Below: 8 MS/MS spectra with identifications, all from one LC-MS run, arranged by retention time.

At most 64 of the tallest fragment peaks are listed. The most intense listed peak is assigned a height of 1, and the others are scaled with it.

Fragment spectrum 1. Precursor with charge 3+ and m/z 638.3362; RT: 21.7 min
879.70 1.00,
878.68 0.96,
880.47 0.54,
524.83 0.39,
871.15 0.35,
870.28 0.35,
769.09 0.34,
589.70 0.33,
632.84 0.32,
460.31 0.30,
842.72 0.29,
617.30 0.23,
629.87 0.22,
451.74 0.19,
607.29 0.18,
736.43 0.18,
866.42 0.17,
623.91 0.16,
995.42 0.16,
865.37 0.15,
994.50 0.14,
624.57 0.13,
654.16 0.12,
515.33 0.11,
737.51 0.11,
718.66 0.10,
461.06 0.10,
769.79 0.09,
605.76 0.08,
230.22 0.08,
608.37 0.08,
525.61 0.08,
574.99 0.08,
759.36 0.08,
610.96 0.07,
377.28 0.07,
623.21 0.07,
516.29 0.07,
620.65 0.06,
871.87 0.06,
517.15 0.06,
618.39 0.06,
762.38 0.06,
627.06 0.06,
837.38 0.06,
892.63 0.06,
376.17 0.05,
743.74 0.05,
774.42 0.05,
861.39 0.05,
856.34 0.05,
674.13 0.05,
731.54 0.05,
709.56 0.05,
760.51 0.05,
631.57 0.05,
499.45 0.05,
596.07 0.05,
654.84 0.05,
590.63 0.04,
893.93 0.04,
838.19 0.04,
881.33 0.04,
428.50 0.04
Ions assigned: y6++ 524.83 | y7++ 589.70 | y8++ 654.16 | y9++ 718.66 | y10++ 769.09 | b1 377.28 | b3 607.29 | b4 736.43 | b5 865.37 | b6 994.50 | b10++ 870.28 | y2-NH3 515.33 | y4-NH3 774.42 | y5++ or b2-H2O 460.31 | b3 isotope 608.37
Top candidate: [TMT6plex]-FTEEEEQQMK[TMT6plex]R
Reliability: high, 99%

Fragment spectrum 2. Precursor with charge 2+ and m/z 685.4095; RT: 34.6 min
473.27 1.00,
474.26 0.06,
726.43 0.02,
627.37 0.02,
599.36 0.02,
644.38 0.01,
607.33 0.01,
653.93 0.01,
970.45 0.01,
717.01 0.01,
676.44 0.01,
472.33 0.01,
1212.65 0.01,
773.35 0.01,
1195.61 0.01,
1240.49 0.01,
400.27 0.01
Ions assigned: b2 400.27 | b4 627.37 | b5 726.43 | b10 1195.61 | a4 599.36
Top candidate: [TMT6plex]-GIINVPVGSER
Reliability: fairly high, 90%

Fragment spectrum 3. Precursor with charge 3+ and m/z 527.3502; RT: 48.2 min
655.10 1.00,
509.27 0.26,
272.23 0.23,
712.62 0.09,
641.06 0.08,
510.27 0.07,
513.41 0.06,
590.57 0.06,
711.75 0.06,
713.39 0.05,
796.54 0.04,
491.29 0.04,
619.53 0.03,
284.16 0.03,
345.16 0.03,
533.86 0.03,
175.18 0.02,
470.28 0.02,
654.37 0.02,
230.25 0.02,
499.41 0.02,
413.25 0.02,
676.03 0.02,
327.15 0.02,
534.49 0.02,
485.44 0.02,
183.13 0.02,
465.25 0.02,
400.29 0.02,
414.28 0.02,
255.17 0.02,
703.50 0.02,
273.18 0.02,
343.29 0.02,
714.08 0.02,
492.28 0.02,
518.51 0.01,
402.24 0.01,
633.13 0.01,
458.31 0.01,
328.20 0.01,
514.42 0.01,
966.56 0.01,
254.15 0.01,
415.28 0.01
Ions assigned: y1 175.18 | y2 272.23 | y9++ 619.53 | b3 513.41 | b6++ 533.86 | b7++ 590.57 | b8++ 655.10
Top candidate: [TMT6plex]-LGIPVK[TMT6plex]LEPR
Reliability: high, 99%

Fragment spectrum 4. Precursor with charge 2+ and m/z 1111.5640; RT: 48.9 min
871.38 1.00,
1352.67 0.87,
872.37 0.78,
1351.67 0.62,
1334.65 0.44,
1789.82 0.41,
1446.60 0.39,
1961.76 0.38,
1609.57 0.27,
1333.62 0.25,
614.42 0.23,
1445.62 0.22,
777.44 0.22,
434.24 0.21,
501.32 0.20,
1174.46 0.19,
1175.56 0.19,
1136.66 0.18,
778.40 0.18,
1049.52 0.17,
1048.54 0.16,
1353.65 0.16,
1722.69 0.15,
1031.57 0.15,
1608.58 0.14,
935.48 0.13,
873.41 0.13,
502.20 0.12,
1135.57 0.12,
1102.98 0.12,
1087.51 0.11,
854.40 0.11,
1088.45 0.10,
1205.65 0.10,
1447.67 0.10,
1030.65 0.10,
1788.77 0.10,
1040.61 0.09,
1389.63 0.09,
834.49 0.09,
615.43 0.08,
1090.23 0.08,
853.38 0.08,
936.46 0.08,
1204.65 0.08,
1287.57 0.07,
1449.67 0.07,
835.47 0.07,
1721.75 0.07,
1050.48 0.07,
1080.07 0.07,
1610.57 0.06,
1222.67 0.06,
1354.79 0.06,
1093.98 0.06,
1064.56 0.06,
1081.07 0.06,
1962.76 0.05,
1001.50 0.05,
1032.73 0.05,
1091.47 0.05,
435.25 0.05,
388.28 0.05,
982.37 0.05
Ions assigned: y4 434.24 | y8 871.38 | y10 1087.51 | y11 1174.46 | y12 1287.57 | y14 1445.62 | y15 1608.58 | y16 1721.75 | b2 388.28 | b3 501.32 | b4 614.42 | b5 777.44 | b6 834.49 | b7 935.48 | b8 1048.54 | b9 1135.57 | b10 1222.67 | b11 1351.67 | b15 1788.77 | y8-H2O 853.38 | y8-NH3 854.40 | y9-H2O 982.37 | b8-H2O 1030.65 | b8-NH3 1031.57 | b10-H2O 1204.65 | b11-H2O 1333.62 | y4 isotope 435.25 | b4 isotope 615.43 | b7 isotope 936.46 | b8-NH3 isotope 1032.73
Top candidate: [TMT6plex]-SALLYGTLSSEPPQDGDSR
Reliability: high, 99%

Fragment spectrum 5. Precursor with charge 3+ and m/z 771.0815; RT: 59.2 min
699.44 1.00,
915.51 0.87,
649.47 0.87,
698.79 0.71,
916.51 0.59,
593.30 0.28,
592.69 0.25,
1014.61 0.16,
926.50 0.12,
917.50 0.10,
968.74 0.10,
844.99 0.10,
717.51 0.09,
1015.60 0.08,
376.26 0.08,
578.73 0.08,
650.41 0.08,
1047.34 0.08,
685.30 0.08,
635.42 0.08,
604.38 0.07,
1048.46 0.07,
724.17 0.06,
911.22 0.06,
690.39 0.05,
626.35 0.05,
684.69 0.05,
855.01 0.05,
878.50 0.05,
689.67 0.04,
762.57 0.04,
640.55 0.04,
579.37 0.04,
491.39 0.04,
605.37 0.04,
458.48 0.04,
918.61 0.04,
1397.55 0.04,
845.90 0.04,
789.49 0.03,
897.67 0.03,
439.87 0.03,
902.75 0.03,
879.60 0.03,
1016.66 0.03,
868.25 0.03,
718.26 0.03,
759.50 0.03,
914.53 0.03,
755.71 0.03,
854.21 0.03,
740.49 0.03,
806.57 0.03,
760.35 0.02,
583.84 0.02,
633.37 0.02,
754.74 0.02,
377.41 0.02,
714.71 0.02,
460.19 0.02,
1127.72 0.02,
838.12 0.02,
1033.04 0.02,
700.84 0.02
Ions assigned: y1 376.26 | y2 491.39 | y3 604.38 | y4 717.51 | y6 915.51 | y7 1014.61 | y8 1127.72 | y15++ 926.50 | b2 460.19 | b8 1047.34 | b9++ 592.69 | b10++ 649.47 | b11++ 698.79 | b16++ 968.74 | y1 isotope 377.41 | y6 isotope 916.51 | y7 isotope 1015.60 | b8 isotope 1048.46
Top candidate: [TMT6plex]-DDNGEATDHLVPTILDK[TMT6plex]
Reliability: high, 99%

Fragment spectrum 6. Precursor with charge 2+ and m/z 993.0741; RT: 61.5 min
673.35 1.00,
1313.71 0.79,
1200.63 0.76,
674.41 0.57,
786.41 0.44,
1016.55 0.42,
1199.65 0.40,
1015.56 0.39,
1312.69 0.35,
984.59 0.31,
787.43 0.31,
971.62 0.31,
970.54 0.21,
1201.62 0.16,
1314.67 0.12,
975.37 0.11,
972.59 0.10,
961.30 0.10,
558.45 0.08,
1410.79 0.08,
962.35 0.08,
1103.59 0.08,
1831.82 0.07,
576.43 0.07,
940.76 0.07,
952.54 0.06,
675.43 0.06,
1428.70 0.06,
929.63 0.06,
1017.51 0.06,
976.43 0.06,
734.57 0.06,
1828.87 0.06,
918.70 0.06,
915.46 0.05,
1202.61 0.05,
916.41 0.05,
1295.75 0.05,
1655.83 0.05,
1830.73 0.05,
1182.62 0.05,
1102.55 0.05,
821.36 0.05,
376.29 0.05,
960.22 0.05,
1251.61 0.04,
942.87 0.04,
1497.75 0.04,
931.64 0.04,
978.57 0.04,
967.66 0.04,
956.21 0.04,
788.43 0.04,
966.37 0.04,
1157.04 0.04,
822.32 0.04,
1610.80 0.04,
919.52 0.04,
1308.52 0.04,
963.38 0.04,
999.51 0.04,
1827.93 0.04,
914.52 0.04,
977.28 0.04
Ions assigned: y1 376.29 | y3 576.43 | y5 734.57 | y6 821.36 | y8 1015.56 | y9 1102.55 | y10 1199.65 | y11 1312.69 | b5 673.35 | b6 786.41 | b8 970.54 | b11 1251.61 | y10-NH3 1182.62 | y11-NH3 1295.75 | y12-NH3 1410.79 | b8-H2O 952.54 | b4 or y3-H2O 558.45 | b5 isotope 674.41
Top candidate: [TMT6plex]-TGGLDLPSPPSGTSLK[TMT6plex]
Reliability: high, 99%

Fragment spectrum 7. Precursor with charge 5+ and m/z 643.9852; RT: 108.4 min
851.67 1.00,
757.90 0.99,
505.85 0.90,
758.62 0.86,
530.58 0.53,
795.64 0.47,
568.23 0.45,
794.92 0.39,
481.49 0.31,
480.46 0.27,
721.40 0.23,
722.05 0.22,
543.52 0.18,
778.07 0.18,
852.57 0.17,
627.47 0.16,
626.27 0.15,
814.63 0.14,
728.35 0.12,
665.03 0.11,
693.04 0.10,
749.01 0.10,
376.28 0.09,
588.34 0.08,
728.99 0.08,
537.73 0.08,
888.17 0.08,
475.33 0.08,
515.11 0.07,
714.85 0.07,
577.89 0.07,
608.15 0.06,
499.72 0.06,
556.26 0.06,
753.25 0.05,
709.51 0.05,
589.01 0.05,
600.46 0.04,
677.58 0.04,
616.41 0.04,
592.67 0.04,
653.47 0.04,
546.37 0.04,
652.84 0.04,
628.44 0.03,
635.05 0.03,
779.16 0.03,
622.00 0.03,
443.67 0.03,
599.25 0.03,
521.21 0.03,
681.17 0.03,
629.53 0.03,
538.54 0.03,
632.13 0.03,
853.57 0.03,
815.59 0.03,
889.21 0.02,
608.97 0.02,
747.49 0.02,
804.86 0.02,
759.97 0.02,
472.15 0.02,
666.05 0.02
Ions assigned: y1 376.28 | y4++ 480.46 | y6++ 588.34 | y9++ 757.90 | y10++ 814.63 | y10+++ 543.52 | b8++ 665.03 | b9++ 721.40 | b10++ 794.92 | b11++ 851.67
Top candidate: [TMT6plex]-AK[TMT6plex]AEGLWNLFLPLETDPEK[TMT6plex]K[TMT6plex]
Reliability: high, 99%

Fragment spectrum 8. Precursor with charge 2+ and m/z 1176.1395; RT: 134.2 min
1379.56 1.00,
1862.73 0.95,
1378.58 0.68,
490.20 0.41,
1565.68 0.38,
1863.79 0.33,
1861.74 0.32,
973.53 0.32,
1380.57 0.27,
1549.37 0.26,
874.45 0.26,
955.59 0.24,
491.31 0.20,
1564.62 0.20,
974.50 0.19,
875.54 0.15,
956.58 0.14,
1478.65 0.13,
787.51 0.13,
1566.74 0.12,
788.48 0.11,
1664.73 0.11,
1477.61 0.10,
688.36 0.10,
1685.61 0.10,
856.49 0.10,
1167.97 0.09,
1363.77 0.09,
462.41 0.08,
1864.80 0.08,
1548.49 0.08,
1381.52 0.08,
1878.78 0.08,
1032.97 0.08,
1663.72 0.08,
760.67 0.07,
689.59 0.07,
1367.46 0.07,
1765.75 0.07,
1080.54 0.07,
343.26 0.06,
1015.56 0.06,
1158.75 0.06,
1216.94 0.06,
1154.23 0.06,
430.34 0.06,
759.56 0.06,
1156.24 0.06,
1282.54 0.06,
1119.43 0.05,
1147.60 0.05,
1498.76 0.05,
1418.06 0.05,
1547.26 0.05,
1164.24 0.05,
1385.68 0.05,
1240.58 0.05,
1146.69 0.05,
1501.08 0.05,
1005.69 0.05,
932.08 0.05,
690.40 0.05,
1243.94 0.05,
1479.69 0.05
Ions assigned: y8 1080.54 | y11 1378.58 | y12 1477.61 | y13 1564.62 | y14 1663.72 | y16 1861.74 | b1 343.26 | b2 490.20 | b4 688.36 | b5 787.51 | b6 874.45 | b7 973.53 | b12 1498.76 | b6-H2O 856.49 | b7-H2O 955.59 | a5 759.56 | parent-NH3++ 1167.97 | b6 isotope 875.54 | b7-H2O isotope 956.58 | b7 isotope 974.50
Top candidate: [TMT6plex]-LFPTVSVPSNLNYSEWLR
Reliability: high, 99%

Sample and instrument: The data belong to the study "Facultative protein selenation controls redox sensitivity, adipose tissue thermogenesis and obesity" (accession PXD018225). The biological material was derived from Mus musculus. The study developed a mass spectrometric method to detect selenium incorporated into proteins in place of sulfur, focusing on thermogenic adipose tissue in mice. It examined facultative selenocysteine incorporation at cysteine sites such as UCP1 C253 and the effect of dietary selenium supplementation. Digestion: trypsin. Mass spectrometer: LTQ Orbitrap Velos. Fragmentation method: CID. Fragments were measured at unit resolution, so match them within 0.5 m/z.